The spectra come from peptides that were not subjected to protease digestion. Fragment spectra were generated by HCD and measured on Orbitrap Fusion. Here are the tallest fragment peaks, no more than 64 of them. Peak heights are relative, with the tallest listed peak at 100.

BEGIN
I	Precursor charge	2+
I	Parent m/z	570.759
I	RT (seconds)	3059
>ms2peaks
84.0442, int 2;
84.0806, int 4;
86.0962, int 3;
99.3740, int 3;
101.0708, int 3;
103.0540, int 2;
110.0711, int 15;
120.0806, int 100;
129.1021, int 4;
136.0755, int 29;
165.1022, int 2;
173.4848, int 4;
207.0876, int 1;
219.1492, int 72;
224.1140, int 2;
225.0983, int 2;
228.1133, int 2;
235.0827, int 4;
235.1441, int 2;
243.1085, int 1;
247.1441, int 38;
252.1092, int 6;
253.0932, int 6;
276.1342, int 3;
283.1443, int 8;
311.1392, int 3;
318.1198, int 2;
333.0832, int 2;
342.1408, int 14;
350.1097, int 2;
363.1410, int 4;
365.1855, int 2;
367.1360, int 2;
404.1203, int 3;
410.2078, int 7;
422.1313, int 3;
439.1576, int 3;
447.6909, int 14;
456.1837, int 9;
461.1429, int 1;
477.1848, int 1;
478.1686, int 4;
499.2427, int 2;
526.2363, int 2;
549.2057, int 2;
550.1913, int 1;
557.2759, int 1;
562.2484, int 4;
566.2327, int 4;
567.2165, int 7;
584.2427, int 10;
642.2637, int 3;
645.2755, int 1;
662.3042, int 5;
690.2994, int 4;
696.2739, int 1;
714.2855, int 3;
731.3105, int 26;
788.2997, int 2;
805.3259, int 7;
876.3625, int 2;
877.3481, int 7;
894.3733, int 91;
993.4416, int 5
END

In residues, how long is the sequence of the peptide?
Length: 9 residues.

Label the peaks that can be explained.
[(120.0806, "immonium F"), (894.3733, "y7+"), (219.1492, "a2+"), (247.1441, "b2+"), (136.0755, "immonium Y"), (731.3105, "y6+"), (110.0711, "immonium H"), (342.1408, "y3+"), (447.6909, "y7++"), (584.2427, "y5+"), (456.1837, "y4+"), (283.1443, "int. YF-CO"), (877.3481, "y7-NH3+"), (567.2165, "y5-NH3+"), (410.2078, "b3+"), (252.1092, "int. NH"), (253.0932, "int. HD"), (993.4416, "y8+"), (562.2484, "precursor-NH3++"), (566.2327, "y5-H2O+"), (101.0708, "immonium Q"), (311.1392, "int. YF"), (276.1342, "int. FQ"), (714.2855, "y6-NH3+"), (439.1576, "y4-NH3+"), (84.0442, "immonium Q-NH3"), (367.1360, "int. NHD"), (224.1140, "int. NH-CO"), (876.3625, "y7-H2O+"), (225.0983, "int. HD-CO"), (526.2363, "b8++"), (557.2759, "b4+"), (243.1085, "int. QN")]

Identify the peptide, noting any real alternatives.
FVYFQNHDA
Assignment confidence: secure